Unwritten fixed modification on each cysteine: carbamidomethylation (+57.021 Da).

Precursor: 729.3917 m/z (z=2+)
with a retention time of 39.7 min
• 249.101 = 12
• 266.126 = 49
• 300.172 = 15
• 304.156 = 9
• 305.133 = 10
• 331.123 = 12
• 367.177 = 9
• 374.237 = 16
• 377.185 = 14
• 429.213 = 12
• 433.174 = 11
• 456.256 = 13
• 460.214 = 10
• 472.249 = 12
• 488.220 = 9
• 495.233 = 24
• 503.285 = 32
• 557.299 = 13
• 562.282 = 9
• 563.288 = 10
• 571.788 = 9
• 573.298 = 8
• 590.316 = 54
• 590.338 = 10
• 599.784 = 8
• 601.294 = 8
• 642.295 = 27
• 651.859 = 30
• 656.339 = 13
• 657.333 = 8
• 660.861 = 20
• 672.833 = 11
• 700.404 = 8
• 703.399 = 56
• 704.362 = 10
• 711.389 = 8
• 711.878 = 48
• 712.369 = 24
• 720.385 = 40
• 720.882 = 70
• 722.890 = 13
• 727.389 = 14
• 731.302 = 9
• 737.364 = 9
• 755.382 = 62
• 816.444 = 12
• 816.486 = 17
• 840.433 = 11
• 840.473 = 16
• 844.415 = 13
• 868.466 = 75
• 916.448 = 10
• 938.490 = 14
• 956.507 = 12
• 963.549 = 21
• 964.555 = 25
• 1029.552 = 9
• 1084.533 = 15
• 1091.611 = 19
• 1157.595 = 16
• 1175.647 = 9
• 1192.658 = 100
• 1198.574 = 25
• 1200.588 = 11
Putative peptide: HQTQFLLSENLK, probability 99%
Theoretical neutral mass: 1456.7674 Da; Mass error: +1.0 ppm; Matched intensity: 69%; Bond coverage: 11 of 11; Precursor neutral mass: 1456.769 Da; Order not fixed by the main ion series: none
Matched peaks:
m/z 249.101: b2-NH3
m/z 266.126: b2
m/z 331.123: internal-SEN
m/z 367.177: b3
m/z 374.237: y3
m/z 377.185: internal-TQF
m/z 495.233: b4
m/z 503.285: y4
m/z 573.298: y5-NH3
m/z 590.316: y5
m/z 642.295: b5
m/z 651.859: y11-H2O^2
m/z 656.339: b11^2
m/z 660.861: y11^2
m/z 703.399: y6
m/z 720.385: parent-H2O^2
m/z 720.882: parent-NH3^2
m/z 727.389: a6
m/z 737.364: b6-H2O
m/z 755.382: b6
m/z 816.486: y7
m/z 840.473: a7
m/z 868.466: b7
m/z 938.490: b8-NH3
m/z 963.549: y8
m/z 964.555: y8+i
m/z 1084.533: b9
m/z 1091.611: y9
m/z 1175.647: y10-NH3
m/z 1192.658: y10
m/z 1198.574: b10

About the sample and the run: Origin (species): Adineta vaga. Sample conditions: material: whole animal soluble protein extract. Proteolysis was carried out with trypsin. Spectra were acquired on timsTOF Pro.